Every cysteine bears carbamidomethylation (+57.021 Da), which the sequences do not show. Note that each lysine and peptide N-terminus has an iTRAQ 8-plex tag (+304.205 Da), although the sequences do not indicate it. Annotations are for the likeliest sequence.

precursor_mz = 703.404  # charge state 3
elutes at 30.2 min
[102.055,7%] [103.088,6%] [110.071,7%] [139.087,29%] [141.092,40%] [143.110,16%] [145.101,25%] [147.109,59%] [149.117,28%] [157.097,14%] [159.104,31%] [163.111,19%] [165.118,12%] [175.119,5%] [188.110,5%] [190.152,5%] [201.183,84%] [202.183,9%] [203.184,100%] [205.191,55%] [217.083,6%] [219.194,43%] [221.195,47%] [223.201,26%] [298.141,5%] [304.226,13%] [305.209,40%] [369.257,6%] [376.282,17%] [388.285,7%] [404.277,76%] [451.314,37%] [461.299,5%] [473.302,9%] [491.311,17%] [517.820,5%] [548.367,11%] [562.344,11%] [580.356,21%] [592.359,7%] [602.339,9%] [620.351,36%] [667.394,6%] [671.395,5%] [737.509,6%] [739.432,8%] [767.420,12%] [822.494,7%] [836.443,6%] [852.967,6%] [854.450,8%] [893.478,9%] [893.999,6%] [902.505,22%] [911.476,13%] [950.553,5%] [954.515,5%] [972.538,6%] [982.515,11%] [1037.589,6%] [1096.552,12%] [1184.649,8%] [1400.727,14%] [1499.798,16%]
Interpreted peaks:
* 451.314 = y1 +K
* 580.356 = y2 +E
* 671.395 = y7++
* 852.967 = y10++ +SEF
* 404.277 = b1 +V
* 491.311 = b2 +S
* 620.351 = b3 +E
* 767.420 = b4 +F
* 854.450 = b5 +S
* 911.476 = b6 +G
* 982.515 = b7 +A
* 1096.552 = b8 +N
* 562.344 = y2-H2O
* 473.302 = b2-H2O
* 602.339 = b3-H2O
* 836.443 = b5-H2O
* 376.282 = a1
* 592.359 = a3
* 954.515 = a7
* 102.055 = immonium E
* 305.209 = cleaved tag
Ranking:
1) VSEFSGANKEK: 0.99
Mods: only the fixed ones
Elemental formula: C72[13C]21H154N23[15N]3O28
Calculated monoisotopic mass: 2107.2041 Da
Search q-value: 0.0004

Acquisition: The sample was taken from Capra hircus. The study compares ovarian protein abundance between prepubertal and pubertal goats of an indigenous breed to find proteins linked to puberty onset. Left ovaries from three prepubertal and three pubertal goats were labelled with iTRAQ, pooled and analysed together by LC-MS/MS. Conditions of this sample: strain: Anhui white goat; material: ovary; itraq mix: prepubertal and pubertal ovaries. The digest was prepared with trypsin. Source instrument: Q Exactive HF.